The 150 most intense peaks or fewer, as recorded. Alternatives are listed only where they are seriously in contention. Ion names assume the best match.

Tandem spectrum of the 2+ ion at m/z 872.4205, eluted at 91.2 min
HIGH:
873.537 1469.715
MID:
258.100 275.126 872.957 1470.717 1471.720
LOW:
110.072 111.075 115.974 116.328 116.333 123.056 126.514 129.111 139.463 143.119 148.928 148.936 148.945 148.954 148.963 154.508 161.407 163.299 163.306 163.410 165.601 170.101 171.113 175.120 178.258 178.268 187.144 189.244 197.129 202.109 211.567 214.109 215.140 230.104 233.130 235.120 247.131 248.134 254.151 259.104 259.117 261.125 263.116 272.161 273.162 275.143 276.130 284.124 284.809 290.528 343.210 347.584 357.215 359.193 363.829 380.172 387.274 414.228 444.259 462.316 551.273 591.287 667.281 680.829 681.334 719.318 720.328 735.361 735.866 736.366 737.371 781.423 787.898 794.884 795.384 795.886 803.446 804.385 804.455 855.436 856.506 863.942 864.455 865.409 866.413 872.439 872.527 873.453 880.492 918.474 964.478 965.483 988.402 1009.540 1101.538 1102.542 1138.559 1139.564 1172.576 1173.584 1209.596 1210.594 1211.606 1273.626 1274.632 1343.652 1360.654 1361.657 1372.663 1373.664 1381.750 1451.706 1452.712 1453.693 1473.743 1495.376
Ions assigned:
110.072 imm. H
111.075 imm. H isotope
175.120 y1
233.130 internal PY-CO
235.120 internal HP
247.131 a2
248.134 a2 isotope
261.125 internal PY
275.126 b2
276.130 b2 isotope
387.274 y3
735.361 y13^2+
735.866 y13^2+ isotope
794.884 y14-H2O^2+
795.384 y14-H2O^2+ isotope
795.886 y14-H2O^2+ 2nd isotope
803.446 y7
804.455 y7 isotope
918.474 y8
1138.559 y10
1139.564 y10 isotope
1209.596 y11
1210.594 y11 isotope
1211.606 y11 2nd isotope
1372.663 y12
1373.664 y12 isotope
1451.706 y13-H2O
1469.715 y13
1470.717 y13 isotope
1471.720 y13 2nd isotope
Peptide: HHPYAGYDGMVELVR
Assignment confidence: 99%
PTMs: none; Chemical formula: C78H114N22O22S; Monoisotopic mass: 1742.8199 Da; Error: +3.8 ppm; Intensity explained: 42%; Protein: Nitrogenase iron-molybdenum cofactor biosynthesis protein NifE (RHE_PD00199, Q8KL98); Species: Rhizobium etli; Measured neutral mass: 1742.826 Da

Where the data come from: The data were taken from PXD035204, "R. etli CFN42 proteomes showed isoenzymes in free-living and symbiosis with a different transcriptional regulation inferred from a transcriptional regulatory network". Sample species: Rhizobium etli CFN 42. Sample details: strain: CFN42; material: bacteroids from root nodules; setting: symbiosis with Phaseolus vulgaris; time: 18 days post-inoculation. Cleavage enzyme: trypsin. These are HCD spectra acquired on LTQ.